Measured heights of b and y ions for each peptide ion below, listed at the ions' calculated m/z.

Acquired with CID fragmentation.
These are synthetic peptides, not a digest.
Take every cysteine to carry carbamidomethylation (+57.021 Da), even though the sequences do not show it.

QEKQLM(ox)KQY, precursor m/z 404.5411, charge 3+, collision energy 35
182.081 / 666 y1
386.203 / 666 b3
387.694 / 666 b6++
438.235 / 333 y3
477.758 / 999 y7++
515.771 / 999 b8++
585.270 / 666 y4

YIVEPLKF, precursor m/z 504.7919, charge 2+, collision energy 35
166.086 / 515 y1
252.663 / 242 y4++
277.155 / 558 b2
294.181 / 168 y2
317.184 / 21 y5++
376.223 / 137 b3
407.265 / 221 y3
422.252 / 999 b7++
423.260 / 431 y7++
504.318 / 32 y4
602.318 / 53 b5
633.361 / 189 y5
715.403 / 137 b6
732.429 / 820 y6
843.497 / 725 b7
845.513 / 32 y7

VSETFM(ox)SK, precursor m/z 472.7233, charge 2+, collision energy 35
147.113 / 59 y1
187.108 / 313 b2
234.145 / 78 y2
316.150 / 39 b3
379.673 / 78 y6++
381.180 / 118 y3
417.198 / 137 b4
423.189 / 137 y7++
528.249 / 313 y4
564.266 / 39 b5
629.296 / 529 y5
711.302 / 20 b6
758.339 / 999 y6
798.334 / 98 b7
845.371 / 392 y7

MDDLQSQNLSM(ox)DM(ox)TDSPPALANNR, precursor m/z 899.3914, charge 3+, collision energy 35
289.162 / 38 y2
294.167 / 19 y5++
329.685 / 38 y6++
362.102 / 77 b3
378.212 / 19 y7++
403.205 / 154 y3
426.738 / 480 y8++
470.254 / 77 y9++
474.242 / 365 y4
475.186 / 173 b4
578.291 / 115 y11++
587.326 / 307 y5
603.244 / 384 b5
651.809 / 77 y12++
658.363 / 96 y6
690.276 / 77 b6
709.322 / 135 y13++
755.416 / 307 y7
782.840 / 250 y14++
818.335 / 346 b7
826.356 / 999 y15++
852.469 / 749 y8
882.898 / 634 y16++
932.378 / 115 b8
939.501 / 653 y9
1003.949 / 115 y18++
1045.462 / 500 b9
1047.465 / 903 y19++
1054.528 / 154 y10
1111.494 / 403 y20++
1132.494 / 115 b10
1155.575 / 135 y11
1168.036 / 77 y21++
1225.550 / 58 y22++
1279.529 / 173 b11
1302.611 / 19 y12
1394.556 / 38 b12
1541.592 / 58 b13
1642.639 / 19 b14
1651.705 / 58 y15
1757.666 / 58 b15
1844.698 / 192 b16

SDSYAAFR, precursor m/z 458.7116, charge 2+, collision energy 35
175.119 / 160 y1
203.066 / 350 b2
290.098 / 130 b3
322.187 / 240 y2
357.682 / 100 y6++
393.224 / 450 y3
453.162 / 20 b4
464.262 / 559 y4
524.199 / 170 b5
595.236 / 110 b6
627.325 / 290 y5
714.357 / 999 y6
742.304 / 50 b7

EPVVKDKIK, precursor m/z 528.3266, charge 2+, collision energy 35
260.197 / 129 y2
326.171 / 64 b3
365.745 / 32 y6++
388.292 / 193 y3
398.732 / 32 b7++
415.279 / 193 y7++
455.274 / 226 b8++
463.805 / 999 y8++
503.319 / 129 y4
631.414 / 193 y5
668.361 / 97 b6
730.482 / 193 y6
796.456 / 97 b7
829.551 / 64 y7
909.540 / 97 b8

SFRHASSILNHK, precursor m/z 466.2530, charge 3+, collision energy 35
147.113 / 74 y1
256.153 / 74 y4++
264.638 / 74 b4++
300.156 / 555 b5++
312.695 / 148 y5++
343.672 / 999 b6++
356.211 / 74 y6++
387.188 / 444 b7++
391.209 / 148 b3
398.215 / 222 y3
399.727 / 185 y7++
435.246 / 777 y8++
443.730 / 703 b8++
500.272 / 259 b9++
511.299 / 666 y4
528.268 / 370 b4
557.294 / 148 b10++
581.826 / 148 y10++
599.305 / 185 b5
624.383 / 370 y5
625.823 / 370 b11++
686.337 / 74 b6
711.415 / 407 y6
773.369 / 74 b7
798.447 / 222 y7

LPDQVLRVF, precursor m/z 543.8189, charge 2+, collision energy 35
166.086 / 20 y1
211.144 / 30 b2
265.155 / 70 y2
326.171 / 50 b3
411.745 / 230 b7++
421.256 / 190 y3
438.751 / 20 y7++
454.230 / 50 b4
461.279 / 180 b8++
487.277 / 999 y8++
534.340 / 300 y4
553.298 / 50 b5
633.408 / 160 y5
666.382 / 50 b6
761.467 / 90 y6
822.483 / 110 b7
876.494 / 180 y7
921.552 / 40 b8
973.547 / 50 y8

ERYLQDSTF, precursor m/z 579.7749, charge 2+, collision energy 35
166.086 / 25 y1
267.134 / 86 y2
281.653 / 25 b4++
286.151 / 99 b2
354.166 / 25 y3
403.196 / 62 b6++
446.712 / 74 b7++
449.214 / 99 b3
469.193 / 62 y4
497.235 / 469 b8++
515.254 / 37 y8++
562.298 / 999 b4
597.251 / 49 y5
690.357 / 86 b5
805.384 / 37 b6
873.399 / 62 y7
892.416 / 62 b7
993.464 / 136 b8

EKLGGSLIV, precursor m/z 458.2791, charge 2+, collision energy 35
231.170 / 639 y2
258.145 / 80 b2
343.198 / 80 b7++
344.254 / 120 y3
371.229 / 200 b3
399.740 / 879 b8++
428.250 / 200 b4
431.286 / 240 y4
488.308 / 80 y5
545.329 / 200 y6
658.413 / 519 y7
685.388 / 440 b7
798.472 / 999 b8